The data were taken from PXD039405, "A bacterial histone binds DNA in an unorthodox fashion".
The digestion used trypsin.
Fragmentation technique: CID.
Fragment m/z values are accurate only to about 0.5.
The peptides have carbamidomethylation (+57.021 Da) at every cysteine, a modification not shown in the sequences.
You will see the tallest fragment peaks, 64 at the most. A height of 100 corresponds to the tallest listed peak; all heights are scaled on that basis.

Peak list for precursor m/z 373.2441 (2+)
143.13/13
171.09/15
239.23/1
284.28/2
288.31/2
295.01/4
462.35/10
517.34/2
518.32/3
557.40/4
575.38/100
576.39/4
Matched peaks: 462.35 = y4, 575.38 = y5, 171.09 = b2, 284.28 = b3, 557.40 = y5-H2O, 143.13 = a2, 576.39 = y5 iso1
Shortlist:
1) AVLTTLK	90%
Modifications: none
Chemical formula: C34H64N8O10
Theoretical neutral mass: 744.4745 Da
Error: -1.2 ppm
Intensity explained: 93%
Bond coverage: 2 of 6
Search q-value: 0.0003
From protein: Type 2 DNA topoisomerase 6 subunit B (top6B, A0A150WNL2)
Position in protein: 28-34
Observed mass: 744.474 Da